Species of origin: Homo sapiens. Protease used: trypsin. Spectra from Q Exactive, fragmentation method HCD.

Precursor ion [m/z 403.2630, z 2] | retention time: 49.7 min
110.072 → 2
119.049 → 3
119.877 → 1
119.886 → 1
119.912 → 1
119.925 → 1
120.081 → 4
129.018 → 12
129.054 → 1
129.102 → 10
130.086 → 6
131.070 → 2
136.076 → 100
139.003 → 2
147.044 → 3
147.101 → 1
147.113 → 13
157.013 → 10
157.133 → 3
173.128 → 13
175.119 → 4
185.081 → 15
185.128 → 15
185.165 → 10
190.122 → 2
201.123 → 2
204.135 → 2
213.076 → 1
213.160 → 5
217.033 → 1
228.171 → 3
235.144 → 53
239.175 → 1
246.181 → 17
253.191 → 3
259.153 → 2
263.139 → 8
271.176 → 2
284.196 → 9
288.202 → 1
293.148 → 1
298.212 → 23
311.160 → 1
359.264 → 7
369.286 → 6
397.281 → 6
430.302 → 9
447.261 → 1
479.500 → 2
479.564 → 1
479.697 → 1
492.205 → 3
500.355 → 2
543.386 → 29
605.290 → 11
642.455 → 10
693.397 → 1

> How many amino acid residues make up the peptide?
7 residues long.

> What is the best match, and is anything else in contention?
YVLALVK
Chance of being right: 0.99

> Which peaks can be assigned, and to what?
y1-H2O+ (129.102), y1-NH3+ (130.086), immonium Y (136.076), y1+ (147.113), LA-CO internal (157.133), LA internal (185.128), VL-CO internal (185.165), VL internal (213.160), y2-H2O+ (228.171), a2+ (235.144), y2+ (246.181), b2+ (263.139), VLA internal (284.196), LAL internal (298.212), y3+ (359.264), VLAL internal (397.281), y4+ (430.302), b4+ (447.261), y5+ (543.386), y6+ (642.455)